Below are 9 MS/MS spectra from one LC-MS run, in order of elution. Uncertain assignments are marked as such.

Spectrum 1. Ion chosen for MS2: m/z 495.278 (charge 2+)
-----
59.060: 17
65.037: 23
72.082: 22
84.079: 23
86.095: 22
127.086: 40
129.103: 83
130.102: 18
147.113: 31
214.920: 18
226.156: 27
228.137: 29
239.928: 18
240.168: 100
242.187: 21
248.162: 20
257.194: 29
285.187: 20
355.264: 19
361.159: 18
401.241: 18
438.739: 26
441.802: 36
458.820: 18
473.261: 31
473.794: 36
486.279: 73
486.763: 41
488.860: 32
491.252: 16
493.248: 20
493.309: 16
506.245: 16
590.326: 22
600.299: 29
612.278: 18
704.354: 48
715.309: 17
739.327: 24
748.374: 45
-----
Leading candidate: IKIEEETK
Probability: 0.99
Modifications: none
Theoretical neutral mass: 988.5441 Da
Backbone bonds with an ion: 5 of 7
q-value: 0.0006
Fragment assignments: 129.103 (y(1)-H2O), 486.279 (precursor-H2O^2+), 748.374 (y(6)), 486.763 (precursor-NH3^2+), 147.113 (y(1)), 438.739 (y(7)^2+), 86.095 (imm L/I), 242.187 (b(2)), 248.162 (y(2)), 506.245 (y(4))

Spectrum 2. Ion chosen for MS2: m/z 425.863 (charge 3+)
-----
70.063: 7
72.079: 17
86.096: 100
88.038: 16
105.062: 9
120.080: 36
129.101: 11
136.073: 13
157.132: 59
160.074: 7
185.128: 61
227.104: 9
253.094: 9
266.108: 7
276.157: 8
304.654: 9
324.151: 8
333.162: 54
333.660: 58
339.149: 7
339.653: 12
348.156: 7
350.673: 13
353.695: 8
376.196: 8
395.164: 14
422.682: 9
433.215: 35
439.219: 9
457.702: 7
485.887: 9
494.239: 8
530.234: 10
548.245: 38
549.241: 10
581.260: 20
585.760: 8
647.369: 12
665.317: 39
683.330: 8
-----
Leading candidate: AAHDVSFDGNSR
Probability: 0.99
Modifications: none
Theoretical neutral mass: 1274.5640 Da
Backbone bonds with an ion: 6 of 11
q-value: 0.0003
Fragment assignments: 548.245 (y(5)), 120.080 (imm F), 433.215 (y(4)), 581.260 (b(6)), 72.079 (imm V), 395.164 (b(4)), 530.234 (y(5)-H2O), 494.239 (b(5)), 376.196 (y(3)), 266.108 (y(5)-NH3^2+), 339.149 (y(6)-H2O^2+), 348.156 (y(6)^2+)

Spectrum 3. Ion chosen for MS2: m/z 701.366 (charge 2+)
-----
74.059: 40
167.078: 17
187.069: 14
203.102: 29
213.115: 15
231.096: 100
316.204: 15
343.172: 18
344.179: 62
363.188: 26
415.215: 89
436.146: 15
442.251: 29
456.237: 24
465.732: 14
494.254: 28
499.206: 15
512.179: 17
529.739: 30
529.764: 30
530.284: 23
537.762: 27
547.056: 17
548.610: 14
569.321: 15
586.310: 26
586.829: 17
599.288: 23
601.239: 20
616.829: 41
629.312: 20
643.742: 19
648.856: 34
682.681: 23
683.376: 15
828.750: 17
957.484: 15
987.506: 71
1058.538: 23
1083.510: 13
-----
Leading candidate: TELAPDQASQTIK
Probability: 0.90
Modifications: none
Theoretical neutral mass: 1400.7147 Da
Backbone bonds with an ion: 3 of 12
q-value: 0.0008
Fragment assignments: 231.096 (b(2)), 415.215 (b(4)), 987.506 (y(9)), 344.179 (b(3)), 74.059 (a(1)), 529.764 (y(10)^2+), 203.102 (a(2)), 494.254 (y(9)^2+), 586.310 (y(11)^2+), 1058.538 (y(10))

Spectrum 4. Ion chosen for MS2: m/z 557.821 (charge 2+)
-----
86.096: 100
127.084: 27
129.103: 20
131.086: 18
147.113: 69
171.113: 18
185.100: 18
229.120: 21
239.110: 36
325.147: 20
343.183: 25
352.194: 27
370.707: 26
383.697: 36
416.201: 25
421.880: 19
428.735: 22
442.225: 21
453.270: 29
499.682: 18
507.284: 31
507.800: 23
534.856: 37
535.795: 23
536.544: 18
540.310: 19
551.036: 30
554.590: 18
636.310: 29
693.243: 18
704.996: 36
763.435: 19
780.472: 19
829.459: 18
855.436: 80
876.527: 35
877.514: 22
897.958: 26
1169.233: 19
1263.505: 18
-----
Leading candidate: THLFENILK
Probability: 0.99
Modifications: none
Theoretical neutral mass: 1113.6182 Da
Backbone bonds with an ion: 5 of 8
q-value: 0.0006
Fragment assignments: 86.096 (imm L/I), 855.436 (b(7)), 147.113 (y(1)), 239.110 (b(2)), 876.527 (y(7)), 507.284 (y(8)^2+), 352.194 (b(3)), 129.103 (y(1)-H2O), 763.435 (y(6))

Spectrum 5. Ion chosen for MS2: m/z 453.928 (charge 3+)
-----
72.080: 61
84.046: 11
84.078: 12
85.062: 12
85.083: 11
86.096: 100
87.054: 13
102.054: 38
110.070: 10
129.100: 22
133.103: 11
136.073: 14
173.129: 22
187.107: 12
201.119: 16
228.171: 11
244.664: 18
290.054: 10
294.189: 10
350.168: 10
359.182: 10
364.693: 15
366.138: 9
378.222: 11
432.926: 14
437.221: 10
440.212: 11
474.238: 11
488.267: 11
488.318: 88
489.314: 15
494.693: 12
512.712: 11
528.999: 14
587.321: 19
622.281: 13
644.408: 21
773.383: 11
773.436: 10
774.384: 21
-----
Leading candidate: KVDMLEGVSIIR
Probability: 0.99
Modifications: none
Theoretical neutral mass: 1358.7592 Da
Backbone bonds with an ion: 6 of 11
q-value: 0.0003
Fragment assignments: 86.096 (imm L/I), 488.318 (y(4)), 72.080 (imm V), 102.054 (imm E), 644.408 (y(6)), 587.321 (b(5)), 244.664 (y(4)^2+), 187.107 (int. VS), 474.238 (b(4)), 773.383 (b(7)), 378.222 (y(7)-H2O^2+), 228.171 (b(2)), 350.168 (b(6)-NH3^2+)

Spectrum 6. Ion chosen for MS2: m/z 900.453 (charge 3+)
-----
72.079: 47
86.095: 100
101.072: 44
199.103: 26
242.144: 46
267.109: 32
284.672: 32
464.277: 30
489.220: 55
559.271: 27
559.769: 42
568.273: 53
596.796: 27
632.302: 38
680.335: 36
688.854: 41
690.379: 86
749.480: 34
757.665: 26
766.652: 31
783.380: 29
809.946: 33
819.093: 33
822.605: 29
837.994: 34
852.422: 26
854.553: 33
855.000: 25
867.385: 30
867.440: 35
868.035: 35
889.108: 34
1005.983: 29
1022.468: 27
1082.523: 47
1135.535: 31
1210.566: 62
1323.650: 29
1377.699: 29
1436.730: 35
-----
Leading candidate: EHNQVTNQALQLLQDNYPEFVAK
Probability: 0.90
Modifications: none
Theoretical neutral mass: 2698.3351 Da
Backbone bonds with an ion: 9 of 22
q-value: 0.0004
Fragment assignments: 86.095 (imm L/I), 690.379 (y(6)), 1210.566 (y(10)), 568.273 (b(10)^2+), 72.079 (imm V), 1082.523 (y(9)), 559.769 (b(10)-NH3^2+), 688.854 (b(12)^2+), 632.302 (b(11)^2+), 680.335 (b(12)-NH3^2+), 1436.730 (y(12)), 267.109 (b(2)), 1135.535 (b(10)), 464.277 (y(4)), 1323.650 (y(11)), 559.271 (b(10)-H2O^2+), 1022.468 (b(9))

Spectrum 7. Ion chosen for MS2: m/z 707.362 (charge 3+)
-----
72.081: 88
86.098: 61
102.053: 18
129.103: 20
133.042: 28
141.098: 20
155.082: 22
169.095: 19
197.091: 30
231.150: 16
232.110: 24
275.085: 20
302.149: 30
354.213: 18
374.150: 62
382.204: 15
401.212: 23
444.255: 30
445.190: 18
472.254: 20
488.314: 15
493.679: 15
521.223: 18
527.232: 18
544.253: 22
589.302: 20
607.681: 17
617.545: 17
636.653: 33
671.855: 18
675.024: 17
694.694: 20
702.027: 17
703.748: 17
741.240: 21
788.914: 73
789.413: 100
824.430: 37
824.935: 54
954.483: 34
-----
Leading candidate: VNC(+57.02)VAPGFVPTHFADFITK
Probability: 0.60
Fragment assignments: 789.413 (y(14)^2+ isotope), 72.081 (imm V), 788.914 (y(14)^2+), 374.150 (b(3)), 86.098 (imm L/I), 824.935 (y(15)^2+ isotope), 824.430 (y(15)^2+), 302.149 (int. PGF), 197.091 (b(2)-NH3), 133.042 (imm C(cam)), 544.253 (b(5)), 129.103 (y(1)-H2O), 527.232 (b(5)-NH3)

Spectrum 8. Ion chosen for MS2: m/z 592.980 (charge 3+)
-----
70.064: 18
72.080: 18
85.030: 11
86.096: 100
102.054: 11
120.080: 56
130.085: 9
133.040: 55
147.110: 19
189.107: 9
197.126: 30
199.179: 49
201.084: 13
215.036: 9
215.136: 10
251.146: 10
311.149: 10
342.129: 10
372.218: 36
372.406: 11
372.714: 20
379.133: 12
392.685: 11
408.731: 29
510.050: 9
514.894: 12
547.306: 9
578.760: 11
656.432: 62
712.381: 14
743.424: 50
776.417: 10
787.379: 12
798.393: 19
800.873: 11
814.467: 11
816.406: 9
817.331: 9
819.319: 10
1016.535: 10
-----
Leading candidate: IHFMLSSFAPVISAEK
Probability: 0.90
Modifications: none
Theoretical neutral mass: 1775.9280 Da
Backbone bonds with an ion: 6 of 15
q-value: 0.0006
Fragment assignments: 86.096 (imm L/I), 120.080 (imm F), 743.424 (y(7)), 372.218 (y(7)^2+), 197.126 (int. PV), 798.393 (b(7)-H2O), 147.110 (y(1)), 70.064 (imm P), 72.080 (imm V), 201.084 (int. AE), 102.054 (imm E), 814.467 (y(8)), 251.146 (b(2)), 547.306 (y(5)), 130.085 (y(1)-NH3), 816.406 (b(7))

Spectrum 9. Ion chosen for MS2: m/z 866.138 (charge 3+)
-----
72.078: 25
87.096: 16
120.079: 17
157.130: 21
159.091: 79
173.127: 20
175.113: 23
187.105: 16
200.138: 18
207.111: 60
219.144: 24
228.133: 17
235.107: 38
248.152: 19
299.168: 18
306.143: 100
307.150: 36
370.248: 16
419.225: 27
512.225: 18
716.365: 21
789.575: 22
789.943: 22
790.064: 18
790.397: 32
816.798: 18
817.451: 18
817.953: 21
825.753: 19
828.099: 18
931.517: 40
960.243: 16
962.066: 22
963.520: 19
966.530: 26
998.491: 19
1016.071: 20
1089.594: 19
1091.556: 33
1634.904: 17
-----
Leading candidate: AYAIFVANLPMIATVEELDKLFK
Probability: 0.90
Modifications: none
Theoretical neutral mass: 2595.4022 Da
Backbone bonds with an ion: 6 of 22
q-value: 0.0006
Fragment assignments: 306.143 (b(3)), 207.111 (a(2)), 235.107 (b(2)), 419.225 (b(4)), 966.530 (y(17)^2+), 72.078 (imm V), 817.953 (y(14)^2+ isotope), 1016.071 (y(18)^2+), 963.520 (b(9)), 1089.594 (y(19)^2+), 817.451 (y(14)^2+), 299.168 (int. ANL), 120.079 (imm F)

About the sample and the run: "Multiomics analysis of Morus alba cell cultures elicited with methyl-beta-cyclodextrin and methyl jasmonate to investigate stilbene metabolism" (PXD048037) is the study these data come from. In terms of species, the sample is from Morus alba. Conditions of this sample: material: suspension culture cells; extract: total protein, phenol extraction, tryptic digest. Digestion: trypsin. Fragmentation was carried out by CID, with 6550 iFunnel Q-TOF LC/MS as the instrument.